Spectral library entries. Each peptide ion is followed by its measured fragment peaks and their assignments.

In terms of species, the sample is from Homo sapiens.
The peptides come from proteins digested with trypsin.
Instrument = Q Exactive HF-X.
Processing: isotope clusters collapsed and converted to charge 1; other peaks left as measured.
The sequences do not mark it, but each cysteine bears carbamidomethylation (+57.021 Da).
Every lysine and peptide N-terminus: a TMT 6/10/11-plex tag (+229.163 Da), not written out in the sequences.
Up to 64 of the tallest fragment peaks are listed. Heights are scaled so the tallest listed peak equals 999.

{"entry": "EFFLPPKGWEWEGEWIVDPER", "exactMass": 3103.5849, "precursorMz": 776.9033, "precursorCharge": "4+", "peaks": [[102.055,77,"imm(E)"],[110.071,175],[120.081,258,"imm(F)"],[136.076,178],[159.092,566,"imm(W)"],[175.119,215,"y1"],[195.113,73,"int. PP"],[215.103,60,"int. VD"],[227.103,133,"int. PE"],[230.170,352,"intact tag"],[272.176,67],[359.212,95,"b1"],[376.276,392],[384.188,82,"y3-NH3"],[391.198,73],[401.215,999,"y3"],[483.256,60],[489.360,92],[490.319,206],[506.281,177,"b2"],[516.242,99,"y4"],[576.353,71],[601.350,98],[615.310,239,"y5"],[618.380,79],[648.393,106],[653.350,460,"b3"],[685.445,119],[715.430,627],[728.395,185,"y6"],[766.435,392,"b4"],[800.472,88],[811.455,118],[816.480,69],[848.472,97],[856.443,108],[914.474,112,"y7"],[924.516,161,"int. PPKGWE"],[928.531,163],[940.499,152],[993.500,187],[1011.537,116],[1041.615,276],[1083.578,104],[1100.536,83,"y9"],[1133.608,188],[1140.568,70],[1154.697,69],[1280.628,86],[1317.798,86,"b7"],[1560.896,97,"b9"],[1661.947,69,"a10"],[1689.943,317,"b10"],[1876.019,67,"b11"],[1927.225,68],[2005.065,96,"b12"],[2021.252,93],[2047.270,61],[2065.313,87],[2158.330,124],[2163.138,156,"a14"],[2176.375,65],[2191.128,217,"b14"],[3085.940,88]]}
Confidence: firm, 99%

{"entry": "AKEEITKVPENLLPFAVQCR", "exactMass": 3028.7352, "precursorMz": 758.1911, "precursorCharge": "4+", "peaks": [[101.071,33,"imm(Q)"],[110.071,93],[120.081,111,"imm(F)"],[136.076,24],[173.092,32],[175.119,75,"y1"],[201.087,24],[213.087,40],[217.133,46,"int. PF-CO"],[228.134,25,"int. NL"],[230.170,290,"intact tag"],[245.129,30,"int. PF"],[248.180,44],[266.692,52],[315.259,22],[316.166,50,"int. PFA"],[341.145,39,"int. PEN"],[343.254,57],[376.276,94],[442.323,23],[451.279,24],[473.329,66],[570.381,33],[633.314,96,"y5"],[641.420,33],[657.468,23],[675.399,44],[699.425,30],[726.863,29],[780.382,99,"y6"],[860.408,29,"y7-NH3"],[877.435,680,"y7"],[916.550,57,"b4"],[990.520,51,"y8"],[1087.614,27],[1172.705,28],[1200.699,43],[1332.821,29],[1401.884,25],[1429.882,95],[1443.740,76,"y12"],[1487.941,135,"b7"],[1559.015,64,"a8"],[1575.903,25],[1587.009,304,"b8"],[1771.028,36],[1785.113,32,"a10"],[1813.106,168,"b10"],[1899.154,106,"a11"],[1909.129,25,"b11-H2O"],[1927.148,999,"b11"],[1932.075,39],[1960.068,46],[1995.217,46],[2012.239,259,"a12"],[2040.231,476,"b12"],[2117.193,49],[2125.322,32,"a13"],[2153.316,183,"b13"],[2208.251,54],[2245.078,26],[2273.321,254],[2873.622,178],[3029.736,381,"p"]]}
Confidence: firm, 99%

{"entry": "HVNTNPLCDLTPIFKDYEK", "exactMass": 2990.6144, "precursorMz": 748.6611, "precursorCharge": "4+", "peaks": [[110.071,18,"imm(H)"],[183.149,19],[211.144,12],[230.170,127,"intact tag"],[276.065,12],[287.192,14],[315.259,21],[343.254,36],[367.229,15,"b1"],[376.275,54,"y1"],[463.308,14],[472.297,56],[486.201,11],[489.360,30],[580.341,19,"b3"],[607.365,12],[628.368,11],[635.360,50,"y6-H2O(2+)"],[663.378,13,"b4-H2O"],[681.388,15,"b4"],[687.460,11],[715.454,105],[754.433,19],[759.409,10],[778.404,11,"b5-NH3"],[782.429,55],[795.431,80,"b5"],[862.523,27],[870.498,10],[887.596,11],[892.484,16,"b6"],[922.474,12],[1008.523,16],[1025.587,23],[1154.629,21],[1267.711,10],[1268.699,11],[1287.735,19,"y6"],[1339.733,28],[1340.749,128],[1343.739,14],[1478.861,15],[1496.870,999],[1598.922,20,"y9"],[1712.005,11,"y10"],[1987.061,13,"y12"],[2244.214,20]]}
Confidence: firm, 99%